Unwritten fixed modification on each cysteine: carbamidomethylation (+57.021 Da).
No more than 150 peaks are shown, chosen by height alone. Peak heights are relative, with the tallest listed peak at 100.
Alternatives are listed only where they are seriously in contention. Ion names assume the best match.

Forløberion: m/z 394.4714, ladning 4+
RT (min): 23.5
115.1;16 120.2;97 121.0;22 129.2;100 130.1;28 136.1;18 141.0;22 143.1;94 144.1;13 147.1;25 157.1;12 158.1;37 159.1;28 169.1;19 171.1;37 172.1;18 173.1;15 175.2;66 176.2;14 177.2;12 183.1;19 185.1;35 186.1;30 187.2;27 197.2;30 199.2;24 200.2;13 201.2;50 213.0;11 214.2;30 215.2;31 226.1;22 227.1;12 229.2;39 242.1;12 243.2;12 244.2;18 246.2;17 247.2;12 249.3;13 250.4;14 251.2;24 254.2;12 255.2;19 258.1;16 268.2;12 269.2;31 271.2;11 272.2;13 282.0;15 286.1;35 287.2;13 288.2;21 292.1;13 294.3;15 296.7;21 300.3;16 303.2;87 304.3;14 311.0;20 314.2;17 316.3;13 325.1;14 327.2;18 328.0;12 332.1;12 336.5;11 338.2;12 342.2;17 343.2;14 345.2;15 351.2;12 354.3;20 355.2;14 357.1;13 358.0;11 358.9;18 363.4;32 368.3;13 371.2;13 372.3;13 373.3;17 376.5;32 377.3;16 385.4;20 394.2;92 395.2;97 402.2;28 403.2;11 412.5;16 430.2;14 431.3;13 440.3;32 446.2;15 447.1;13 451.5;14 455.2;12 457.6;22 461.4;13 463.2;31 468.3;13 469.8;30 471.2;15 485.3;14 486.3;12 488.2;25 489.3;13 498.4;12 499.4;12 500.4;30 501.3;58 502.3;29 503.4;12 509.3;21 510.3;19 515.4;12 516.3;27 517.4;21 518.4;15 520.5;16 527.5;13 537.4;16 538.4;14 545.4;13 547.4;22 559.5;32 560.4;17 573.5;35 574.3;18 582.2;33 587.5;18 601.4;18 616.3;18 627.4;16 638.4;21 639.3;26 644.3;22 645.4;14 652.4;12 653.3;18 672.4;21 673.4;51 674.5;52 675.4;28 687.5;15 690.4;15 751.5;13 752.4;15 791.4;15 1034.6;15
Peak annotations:
m/z 120.2: imm(F)
m/z 143.1: a2
m/z 303.2: y3
m/z 175.2: y1
m/z 171.1: b2
m/z 582.2: y10^2
m/z 402.2: y4
m/z 516.3: y5
m/z 644.3: y6
m/z 638.4: y11^2 or b6-18
m/z 587.5: b10^2
m/z 246.2: y2
m/z 300.3: b3
m/z 1034.6: y9
m/z 791.4: y7
m/z 752.4: y13^2
Suggested sequence: AVELKDKFQNVGAR
Confidence: 0.99
Calculated mass: 1573.8576 Da; Matched intensity: 18%; Bond coverage: 12 of 13; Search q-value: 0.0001

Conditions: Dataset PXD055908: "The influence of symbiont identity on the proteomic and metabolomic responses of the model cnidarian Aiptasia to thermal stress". Sample: Exaiptasia diaphana. Digested with trypsin. The peptide ions were fragmented by HCD; the mass spectrometer was Orbitrap Fusion Lumos. Fragments were measured at unit resolution, so match them within 0.5 m/z.